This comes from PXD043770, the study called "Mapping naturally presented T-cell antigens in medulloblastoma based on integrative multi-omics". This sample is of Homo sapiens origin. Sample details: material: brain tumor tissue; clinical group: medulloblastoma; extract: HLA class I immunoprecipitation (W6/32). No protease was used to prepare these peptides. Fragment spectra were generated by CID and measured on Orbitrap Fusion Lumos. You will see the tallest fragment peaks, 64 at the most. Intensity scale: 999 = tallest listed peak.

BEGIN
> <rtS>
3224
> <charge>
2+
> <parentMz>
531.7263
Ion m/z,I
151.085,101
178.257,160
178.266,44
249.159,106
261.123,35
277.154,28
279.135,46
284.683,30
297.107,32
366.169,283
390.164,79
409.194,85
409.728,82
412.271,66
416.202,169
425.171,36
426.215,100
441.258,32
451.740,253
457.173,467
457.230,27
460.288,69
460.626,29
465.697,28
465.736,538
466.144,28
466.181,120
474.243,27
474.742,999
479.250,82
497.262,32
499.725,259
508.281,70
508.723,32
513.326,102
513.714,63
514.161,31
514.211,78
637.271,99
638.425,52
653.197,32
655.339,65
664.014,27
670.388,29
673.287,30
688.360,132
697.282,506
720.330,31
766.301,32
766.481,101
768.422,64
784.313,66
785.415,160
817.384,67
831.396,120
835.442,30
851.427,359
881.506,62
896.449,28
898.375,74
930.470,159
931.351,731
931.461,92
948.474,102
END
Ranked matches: {"YPESGYSM[+15.9949]L": 0.99}
Chemical formula: C47H67N9O17S; Theoretical neutral mass: 1061.4376 Da; Mass error: +0.5 ppm; Intensity explained: 26%; Bonds covered: 5 of 8; Protein: V-type proton ATPase 116 kDa subunit a 1 (ATP6V0A1, Q93050); Position in protein: 620-628; Measured neutral mass: 1061.438 Da; Residues the ladder does not order: Y1-P2, S4-Y6
Explained peaks: [(931.351, "b8"), (697.282, "b6"), (366.169, "y3"), (499.725, "precursor-64^2+"), (390.164, "b3"), (784.313, "b7"), (279.135, "y2"), (261.123, "b2"), (766.301, "b7-18"), (673.287, "y6")]
Probable second peptide in the scan: LPYGREDVL, 2+, precursor 531.29. Ions: y6 688.360, b7 831.396, y7 851.427, b8 930.470, y8 948.474